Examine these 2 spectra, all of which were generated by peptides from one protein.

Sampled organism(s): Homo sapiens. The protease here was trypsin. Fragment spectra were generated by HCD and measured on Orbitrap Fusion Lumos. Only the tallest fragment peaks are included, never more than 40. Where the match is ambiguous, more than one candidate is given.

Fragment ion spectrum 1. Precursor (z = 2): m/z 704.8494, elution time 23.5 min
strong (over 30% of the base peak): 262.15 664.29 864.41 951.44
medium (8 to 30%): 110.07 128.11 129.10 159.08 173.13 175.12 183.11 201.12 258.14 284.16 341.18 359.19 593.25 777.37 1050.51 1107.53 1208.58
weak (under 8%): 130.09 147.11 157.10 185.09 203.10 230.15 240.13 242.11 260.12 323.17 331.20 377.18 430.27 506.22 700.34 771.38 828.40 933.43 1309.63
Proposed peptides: {"VTTGVSSIASEDSR": 0.99}
Annotated peaks:
129.10,internal-GV-CO
157.10,internal-GV
159.08,internal-TG
173.13,a2
175.12,y1
183.11,b2-H2O
185.09,internal-TT-H2O
201.12,b2
203.10,internal-TT
240.13,internal-TGV-H2O
242.11,internal-TTG-H2O
258.14,internal-TGV
260.12,internal-TTG
262.15,y2
284.16,b3-H2O
331.20,a4
341.18,b4-H2O
359.19,b4
377.18,y3
506.22,y4
593.25,y5
664.29,y6
777.37,y7
864.41,y8
933.43,y9-H2O
951.44,y9
1050.51,y10
1107.53,y11
1208.58,y12
1309.63,y13

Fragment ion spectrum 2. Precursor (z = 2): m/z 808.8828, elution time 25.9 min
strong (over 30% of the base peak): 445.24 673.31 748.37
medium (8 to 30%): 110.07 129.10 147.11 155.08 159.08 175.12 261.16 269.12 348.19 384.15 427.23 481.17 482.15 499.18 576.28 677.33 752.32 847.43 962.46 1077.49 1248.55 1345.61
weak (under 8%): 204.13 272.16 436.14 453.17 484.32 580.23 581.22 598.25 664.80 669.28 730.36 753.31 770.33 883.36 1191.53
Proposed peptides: {"TGLPGNDDVATMPSGGK": 0.99}
Annotated peaks:
129.10,y1-H2O
147.11,y1
155.08,internal-PG
159.08,b2
204.13,y2
261.16,y3
269.12,internal-PGN
272.16,b3
348.19,y4
384.15,internal-PGND
427.23,y5-H2O
445.24,y5
499.18,internal-PGNDD
576.28,y6
598.25,internal-PGNDDV
664.80,y14-NH3^2
673.31,y14^2
677.33,y7
730.36,y8-H2O
748.37,y8
752.32,b8-H2O
753.31,b8-NH3
770.33,b8
847.43,y9
962.46,y10
1077.49,y11
1191.53,y12
1248.55,y13
1345.61,y14

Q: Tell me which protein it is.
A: Teneurin-2 (TENM2, Q9NT68).